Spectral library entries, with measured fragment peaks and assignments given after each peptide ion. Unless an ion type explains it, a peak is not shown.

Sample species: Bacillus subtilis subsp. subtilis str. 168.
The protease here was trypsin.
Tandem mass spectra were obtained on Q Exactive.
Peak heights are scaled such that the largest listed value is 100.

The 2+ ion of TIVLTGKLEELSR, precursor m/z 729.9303
102.055 5 immonium E
159.077 5 int(TG)
173.129 5 int(LS-CO)
175.120 20 y1
183.113 4 int(LS-H2O)
185.165 10 int(IV-CO)
186.124 6 int(GK)
187.144 91 a2
201.124 10 int(LS)
213.160 11 int(IV)
215.139 100 b2
296.198 3 b3-H2O
314.207 58 b3
375.238 5 y3
427.288 3 b4
504.278 6 y4
516.788 8 y9²⁺
622.863 18 y11²⁺
633.323 7 y5
746.406 19 y6
874.502 5 y7
931.523 43 y8
1032.571 53 y9
1145.652 51 y10
1244.722 29 y11
1458.856 50 precursor
How sure: 0.99